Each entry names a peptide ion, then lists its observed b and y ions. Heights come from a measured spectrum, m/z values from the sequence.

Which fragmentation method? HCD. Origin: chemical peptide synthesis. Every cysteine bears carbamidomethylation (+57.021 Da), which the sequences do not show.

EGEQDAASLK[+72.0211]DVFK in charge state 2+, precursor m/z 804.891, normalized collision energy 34
```text
x=147.11 y=82 [y1]
x=187.07 y=53 [b2]
x=294.18 y=65 [y2]
x=316.11 y=17 [b3]
x=393.25 y=35 [y3]
x=508.28 y=44 [y4]
x=708.39 y=61 [y5]
x=821.48 y=38 [y6]
x=908.51 y=100 [y7]
x=979.55 y=74 [y8]
x=1050.58 y=58 [y9]
x=1165.61 y=43 [y10]
x=1293.67 y=10 [y11]
```

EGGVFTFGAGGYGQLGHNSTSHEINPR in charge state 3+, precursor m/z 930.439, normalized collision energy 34
```text
x=175.12 y=28 [y1]
x=187.07 y=7 [b2]
x=244.09 y=52 [b3]
x=272.17 y=57 [y2]
x=343.16 y=30 [b4]
x=386.21 y=33 [y3]
x=499.30 y=22 [y4]
x=577.78 y=6 [y10 2+]
x=628.34 y=18 [y5]
x=646.31 y=16 [y11 2+]
x=674.82 y=15 [y12 2+]
x=731.36 y=18 [y13 2+]
x=765.40 y=26 [y6]
x=823.90 y=32 [y15 2+]
x=852.43 y=23 [y7]
x=933.95 y=18 [y17 2+]
x=953.48 y=21 [y8]
x=962.46 y=66 [y18 2+]
x=997.97 y=27 [y19 2+]
x=1026.49 y=100 [y20 2+]
x=1040.51 y=30 [y9]
x=1100.02 y=53 [y21 2+]
x=1150.54 y=43 [y22 2+]
x=1154.55 y=67 [y10]
x=1224.08 y=32 [y23 2+]
x=1273.61 y=9 [y24 2+]
x=1291.61 y=28 [y11]
x=1348.64 y=71 [y12]
x=1461.72 y=26 [y13]
x=1646.80 y=15 [y15]
```

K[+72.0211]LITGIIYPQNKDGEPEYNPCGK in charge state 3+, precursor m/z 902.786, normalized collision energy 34
```text
x=147.11 y=60 [y1]
x=314.21 y=100 [b2]
x=427.29 y=12 [b3]
x=528.34 y=22 [b4]
x=585.36 y=18 [b5]
```

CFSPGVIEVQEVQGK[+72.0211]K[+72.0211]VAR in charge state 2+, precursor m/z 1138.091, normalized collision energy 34
```text
x=175.12 y=83 [y1]
x=246.16 y=36 [y2]
x=345.22 y=38 [y3]
x=545.34 y=32 [y4]
x=745.46 y=16 [y5]
x=802.48 y=77 [y6]
x=930.54 y=50 [y7]
x=1029.61 y=48 [y8]
x=1158.65 y=56 [y9]
x=1286.71 y=100 [y10]
x=1385.77 y=83 [y11]
x=1514.82 y=77 [y12]
x=1627.90 y=66 [y13]
```

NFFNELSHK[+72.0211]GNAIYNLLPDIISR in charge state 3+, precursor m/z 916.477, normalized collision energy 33
```text
x=175.12 y=10 [y1]
x=262.12 y=19 [b2]
x=262.15 y=4 [y2]
x=350.70 y=5 [y6 2+]
x=375.24 y=4 [y3]
x=409.19 y=13 [b3]
x=488.32 y=31 [y4]
x=523.23 y=2 [b4]
x=603.35 y=6 [y5]
x=623.80 y=1 [b10 2+]
x=652.27 y=4 [b5]
x=680.82 y=10 [b11 2+]
x=700.40 y=100 [y6]
x=716.34 y=22 [b12 2+]
x=765.36 y=2 [b6]
x=772.88 y=1 [b13 2+]
x=813.48 y=45 [y7]
x=911.43 y=1 [b15 2+]
x=926.57 y=17 [y8]
x=967.97 y=4 [b16 2+]
x=989.45 y=4 [b8]
x=1040.61 y=29 [y9]
x=1189.56 y=5 [b9]
x=1203.67 y=44 [y10]
x=1246.59 y=3 [b10]
x=1316.76 y=5 [y11]
x=1360.63 y=5 [b11]
x=1387.79 y=1 [y12]
x=1431.67 y=13 [b12]
x=1544.75 y=7 [b13]
x=1558.86 y=4 [y14]
x=1707.81 y=1 [b14]
```

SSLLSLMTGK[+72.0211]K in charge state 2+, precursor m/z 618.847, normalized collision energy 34
```text
x=147.11 y=20 [y1]
x=175.07 y=10 [b2]
x=288.16 y=30 [b3]
x=347.23 y=19 [y2]
x=401.24 y=9 [b4]
x=404.25 y=20 [y3]
x=505.30 y=36 [y4]
x=636.34 y=41 [y5]
x=749.42 y=26 [y6]
x=836.45 y=100 [y7]
x=949.54 y=49 [y8]
x=1062.62 y=8 [y9]
```

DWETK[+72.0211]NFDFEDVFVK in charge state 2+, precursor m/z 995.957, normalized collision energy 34
```text
x=147.11 y=39 [y1]
x=246.18 y=21 [y2]
x=302.11 y=100 [b2]
x=393.25 y=59 [y3]
x=431.16 y=27 [b3]
x=492.32 y=30 [y4]
x=532.20 y=13 [b4]
x=607.34 y=21 [y5]
x=736.39 y=17 [y6]
x=883.46 y=29 [y7]
x=998.48 y=37 [y8]
x=1145.55 y=48 [y9]
x=1259.59 y=67 [y10]
x=1459.71 y=21 [y11]
x=1560.76 y=15 [y12]
```

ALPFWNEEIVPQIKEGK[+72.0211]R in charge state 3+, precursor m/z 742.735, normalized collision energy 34
```text
x=175.12 y=20 [y1]
x=185.13 y=7 [b2]
x=282.18 y=7 [b3]
x=429.25 y=3 [b4]
x=432.26 y=9 [y3]
x=514.30 y=41 [y8 2+]
x=561.30 y=11 [y4]
x=563.83 y=6 [y9 2+]
x=684.90 y=7 [y11 2+]
x=689.39 y=20 [y5]
x=749.42 y=4 [y12 2+]
x=802.48 y=14 [y6]
x=806.44 y=15 [y13 2+]
x=899.48 y=17 [y14 2+]
x=930.54 y=4 [y7]
x=973.01 y=5 [y15 2+]
x=1021.54 y=5 [y16 2+]
x=1027.59 y=100 [y8]
x=1126.66 y=19 [y9]
x=1239.74 y=9 [y10]
x=1368.78 y=6 [y11]
x=1497.83 y=3 [y12]
```